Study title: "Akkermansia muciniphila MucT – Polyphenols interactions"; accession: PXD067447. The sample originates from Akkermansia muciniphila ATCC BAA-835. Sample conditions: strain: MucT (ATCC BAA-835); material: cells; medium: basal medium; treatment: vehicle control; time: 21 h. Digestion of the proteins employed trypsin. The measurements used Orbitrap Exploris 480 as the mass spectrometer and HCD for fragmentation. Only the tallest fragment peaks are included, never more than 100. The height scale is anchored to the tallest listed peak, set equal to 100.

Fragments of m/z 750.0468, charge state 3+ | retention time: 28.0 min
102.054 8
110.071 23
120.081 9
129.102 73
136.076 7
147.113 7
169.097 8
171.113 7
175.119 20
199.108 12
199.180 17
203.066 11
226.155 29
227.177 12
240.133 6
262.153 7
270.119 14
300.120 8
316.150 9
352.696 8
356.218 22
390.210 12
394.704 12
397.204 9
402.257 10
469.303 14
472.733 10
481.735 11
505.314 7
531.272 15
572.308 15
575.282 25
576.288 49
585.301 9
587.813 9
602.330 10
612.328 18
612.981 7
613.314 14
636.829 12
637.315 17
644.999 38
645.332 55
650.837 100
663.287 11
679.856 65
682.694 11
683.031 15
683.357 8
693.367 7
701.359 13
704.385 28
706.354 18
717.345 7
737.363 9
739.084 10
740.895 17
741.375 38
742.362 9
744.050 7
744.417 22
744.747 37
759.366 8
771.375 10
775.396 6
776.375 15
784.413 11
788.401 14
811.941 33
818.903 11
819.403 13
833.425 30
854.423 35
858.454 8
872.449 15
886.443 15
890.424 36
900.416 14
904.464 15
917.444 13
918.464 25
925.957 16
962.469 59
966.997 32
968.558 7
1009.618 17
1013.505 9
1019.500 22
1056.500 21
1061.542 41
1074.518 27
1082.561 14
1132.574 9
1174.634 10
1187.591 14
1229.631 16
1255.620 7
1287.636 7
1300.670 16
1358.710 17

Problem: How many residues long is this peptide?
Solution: Residues: 19.

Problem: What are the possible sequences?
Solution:
  SDLPKAYDPSLVEEKWQSR (0.99)

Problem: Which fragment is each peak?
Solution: 102.054: imm(E), 136.076: imm(Y), 175.119: y_1, 203.066: b_2, 262.153: y_2, 300.120: int DPS, 316.150: b_3, 352.696: y_5 2+, 390.210: y_3, 472.733: y_7-H2O 2+, 481.735: y_7 2+, 531.272: y_8 2+, 575.282: int PKAYD, 576.288: y_4, 585.301: b_11-H2O 2+, 587.813: y_9 2+, 612.328: b_6, 644.999: y_16 3+, 645.332: y_16 3+ 13C, 679.856: y_11 2+, 682.694: y_17 3+, 683.031: y_17 3+ 13C, 704.385: y_5, 737.363: y_12 2+, 744.050: prec-H2O 3+, 775.396: b_7, 818.903: y_13 2+, 819.403: y_13 2+ 13C, 833.425: y_6, 854.423: y_14 2+, 890.424: b_8, 918.464: y_15 2+, 962.469: y_7, 966.997: y_16 2+, 1056.500: b_10-H2O, 1061.542: y_8, 1074.518: b_10, 1174.634: y_9, 1187.591: b_11, 1358.710: y_11
Another precursor seems to contribute: LIELIEGEAERAR, 2+, precursor 749.92. Ions: 227.177: b_2, 356.218: b_3, 402.257: y_3, 469.303: b_4, 788.401: y_7, 917.444: y_8